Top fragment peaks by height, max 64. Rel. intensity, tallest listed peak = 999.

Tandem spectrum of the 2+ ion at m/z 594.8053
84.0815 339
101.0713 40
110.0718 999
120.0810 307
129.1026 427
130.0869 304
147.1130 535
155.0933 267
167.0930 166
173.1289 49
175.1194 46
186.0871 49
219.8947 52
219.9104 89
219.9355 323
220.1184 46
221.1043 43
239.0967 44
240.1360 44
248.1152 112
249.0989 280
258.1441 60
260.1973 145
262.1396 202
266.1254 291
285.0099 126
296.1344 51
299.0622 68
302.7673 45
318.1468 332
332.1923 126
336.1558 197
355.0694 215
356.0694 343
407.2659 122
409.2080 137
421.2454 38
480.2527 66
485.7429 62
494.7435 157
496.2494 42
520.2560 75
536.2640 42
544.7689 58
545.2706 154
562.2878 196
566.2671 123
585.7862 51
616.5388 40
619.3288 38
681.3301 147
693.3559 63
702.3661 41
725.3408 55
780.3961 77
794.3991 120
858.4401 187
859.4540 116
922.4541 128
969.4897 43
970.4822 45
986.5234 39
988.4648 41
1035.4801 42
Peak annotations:
y1: 147.1130
y2: 262.1396
y3: 409.2080
y6: 693.3559
y7: 794.3991
y8++: 494.7435
y9++: 545.2706
b4: 496.2494
b6: 681.3301
b7: 780.3961
y1-H2O: 129.1026
y1-NH3: 130.0869
y8-H2O: 970.4822
y8-H2O++: 485.7429
y9-H2O++: 536.2640
a2: 173.1289
K-NH3 immonium: 84.0815
Q immonium: 101.0713
H immonium: 110.0718
F immonium: 120.0810
Best hit: VTH(cam)TGQVFDK (0.75)

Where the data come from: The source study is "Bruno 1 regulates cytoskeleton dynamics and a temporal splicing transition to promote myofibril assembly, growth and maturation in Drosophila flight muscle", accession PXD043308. The sample was sourced from Drosophila melanogaster. Sample details: material: flight muscle. Enzyme: trypsin. Spectra from Q Exactive HF, fragmentation method HCD.